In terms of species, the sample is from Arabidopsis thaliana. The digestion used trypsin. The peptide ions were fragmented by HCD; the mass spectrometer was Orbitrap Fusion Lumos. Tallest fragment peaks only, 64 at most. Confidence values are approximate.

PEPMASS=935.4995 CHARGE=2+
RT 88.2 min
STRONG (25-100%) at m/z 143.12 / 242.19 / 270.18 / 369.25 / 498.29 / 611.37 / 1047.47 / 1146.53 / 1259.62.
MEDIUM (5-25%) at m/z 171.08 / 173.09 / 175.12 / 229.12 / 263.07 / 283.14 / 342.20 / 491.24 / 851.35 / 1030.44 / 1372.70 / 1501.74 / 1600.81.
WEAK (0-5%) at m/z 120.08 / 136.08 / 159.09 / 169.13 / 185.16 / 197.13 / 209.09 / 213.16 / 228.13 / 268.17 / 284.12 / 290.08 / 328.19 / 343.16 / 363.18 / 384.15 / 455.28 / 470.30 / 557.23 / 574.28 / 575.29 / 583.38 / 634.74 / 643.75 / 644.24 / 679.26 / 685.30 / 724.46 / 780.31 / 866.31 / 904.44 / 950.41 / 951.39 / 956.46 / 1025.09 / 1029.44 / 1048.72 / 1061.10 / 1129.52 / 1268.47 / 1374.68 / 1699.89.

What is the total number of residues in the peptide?
It has 16 residues.

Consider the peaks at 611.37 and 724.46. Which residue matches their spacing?
That is a gap of 113.09, so it matches leucine or isoleucine (L/I) (residue mass 113.08).

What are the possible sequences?
(cam)-IVVELIVPVAC(cam)EQGMR
Assignment confidence: 90%

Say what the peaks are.
1047.47 [y9] | 498.29 [b4] | 270.18 [b2] | 242.19 [a2] | 1146.53 [y10] | 143.12 [a1] | 611.37 [b5] | 369.25 [b3] | 1259.62 [y11] | 1600.81 [y14] | 1501.74 [y13] | 1372.70 [y12] | 342.20 [VEL internal] | 491.24 [y4] | 175.12 [y1] | 851.35 [y7] | 1030.44 [y9-NH3] | 229.12 [VE internal] | 724.46 [b6] | 583.38 [a5] | 780.31 [y6] | 470.30 [a4] | 455.28 [VELI internal] | 290.08 [C(cam)E internal] | 268.17 [PVA internal] | 950.41 [y8] | 557.23 [PVAC(cam)E internal] | 328.19 [VVE internal] | 169.13 [VP-CO internal] | 185.16 [IV-CO internal] | 363.18 [y3] | 213.16 [IV internal] | 1699.89 [y15] | 197.13 [VP internal]

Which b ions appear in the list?
b2, b3, b4, b5 and b6.

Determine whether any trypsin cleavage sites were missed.
Missed cleavages: none.